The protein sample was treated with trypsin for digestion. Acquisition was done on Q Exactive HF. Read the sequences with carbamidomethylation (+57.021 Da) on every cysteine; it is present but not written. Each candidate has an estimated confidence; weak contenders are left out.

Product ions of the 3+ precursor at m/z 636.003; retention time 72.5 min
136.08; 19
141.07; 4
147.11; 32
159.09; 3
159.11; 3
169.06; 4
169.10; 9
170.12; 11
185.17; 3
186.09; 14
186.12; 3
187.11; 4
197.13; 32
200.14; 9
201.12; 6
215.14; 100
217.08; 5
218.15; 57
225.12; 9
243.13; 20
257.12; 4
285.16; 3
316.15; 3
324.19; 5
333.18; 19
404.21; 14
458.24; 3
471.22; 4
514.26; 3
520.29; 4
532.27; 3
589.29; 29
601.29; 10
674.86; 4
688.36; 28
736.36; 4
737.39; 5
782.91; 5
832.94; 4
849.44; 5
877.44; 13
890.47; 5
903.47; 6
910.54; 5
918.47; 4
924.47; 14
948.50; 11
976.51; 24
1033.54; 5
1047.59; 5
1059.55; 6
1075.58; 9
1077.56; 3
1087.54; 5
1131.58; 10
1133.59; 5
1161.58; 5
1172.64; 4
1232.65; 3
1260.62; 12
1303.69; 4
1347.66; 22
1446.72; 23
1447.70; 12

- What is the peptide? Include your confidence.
  EIVSELDRYIVGQADAK, probability 0.99

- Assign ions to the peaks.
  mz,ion
215.14,a2
218.15,y2
147.11,y1
589.29,y6
688.36,y7
243.13,b2
136.08,imm Y
333.18,y3
186.09,internal GQ
404.21,y4
924.47,b8-H2O
200.14,y2-H2O
169.10,internal VS-H2O
225.12,b2-H2O
201.12,y2-NH3
1087.54,b9-H2O
324.19,b3-H2O
782.91,y14^2
217.08,internal SE
257.12,internal GQA
674.86,y12^2
187.11,internal VS
514.26,y5-H2O
316.15,y3-NH3
159.11,internal VS-CO
532.27,y5
285.16,internal VGQ

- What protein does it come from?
  ATP-dependent protease ATPase subunit HslU (hslU, A0A1I7NSZ4, Hyphomicrobium facile), residues 8 to 24.